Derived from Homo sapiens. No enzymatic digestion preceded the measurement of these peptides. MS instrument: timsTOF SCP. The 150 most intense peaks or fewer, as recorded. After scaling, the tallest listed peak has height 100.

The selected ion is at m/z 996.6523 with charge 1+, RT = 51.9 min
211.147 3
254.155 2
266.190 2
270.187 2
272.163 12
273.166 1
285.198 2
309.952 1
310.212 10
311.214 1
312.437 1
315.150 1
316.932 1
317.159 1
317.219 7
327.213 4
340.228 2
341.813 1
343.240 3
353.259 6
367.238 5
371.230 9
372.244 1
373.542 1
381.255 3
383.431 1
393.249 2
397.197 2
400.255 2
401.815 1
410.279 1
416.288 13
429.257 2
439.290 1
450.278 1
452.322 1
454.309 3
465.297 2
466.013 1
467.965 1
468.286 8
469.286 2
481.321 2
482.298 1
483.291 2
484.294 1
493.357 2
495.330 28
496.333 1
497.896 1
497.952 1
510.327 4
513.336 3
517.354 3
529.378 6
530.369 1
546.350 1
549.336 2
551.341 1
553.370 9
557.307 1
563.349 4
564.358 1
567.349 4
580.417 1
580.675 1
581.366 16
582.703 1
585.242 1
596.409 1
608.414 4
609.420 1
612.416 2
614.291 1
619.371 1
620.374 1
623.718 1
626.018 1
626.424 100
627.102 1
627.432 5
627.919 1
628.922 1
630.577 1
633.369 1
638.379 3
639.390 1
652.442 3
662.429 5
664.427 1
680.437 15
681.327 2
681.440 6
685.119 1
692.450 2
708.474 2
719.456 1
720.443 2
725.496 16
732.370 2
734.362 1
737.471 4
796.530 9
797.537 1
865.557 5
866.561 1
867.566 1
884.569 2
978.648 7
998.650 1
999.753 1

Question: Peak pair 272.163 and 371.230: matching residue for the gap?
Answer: A difference of 99.067 is observed; it matches valine (V), residue mass 99.068.

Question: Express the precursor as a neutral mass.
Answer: Take the m/z, subtract 1.00728, multiply what remains by 1, and you get 995.645 Da.

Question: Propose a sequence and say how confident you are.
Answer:
* TVAVPLVGKL, probability 99%

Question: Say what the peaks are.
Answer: 211.147 PL internal, 270.187 VAV internal, 272.163 b3+, 273.166 b3+ 13C, 285.198 VGK internal, 310.212 VPL internal, 311.214 VPL internal 13C, 317.219 y3+, 343.240 a4+, 367.238 VAVP internal, 371.230 b4+, 381.255 AVPL internal, 416.288 y4+, 450.278 b5-H2O+, 468.286 b5+, 469.286 b5+ 13C, 495.330 PLVGK internal, 496.333 PLVGK internal 13C, 529.378 y5+, 553.370 a6+, 563.349 b6-H2O+, 564.358 b6-H2O+ 13C, 581.366 b6+, 626.424 y6+, 627.432 y6+ 13C, 652.442 a7+, 662.429 b7-H2O+, 680.437 b7+, 681.440 b7+ 13C, 708.474 y7-NH3+, 719.456 b8-H2O+, 725.496 y7+, 737.471 b8+, 796.530 y8+, 797.537 y8+ 13C, 865.557 b9+, 866.561 b9+ 13C, 978.648 parent-H2O+

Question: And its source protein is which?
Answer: Derlin-1 (DERL1, Q9BUN8), residues 22 to 31.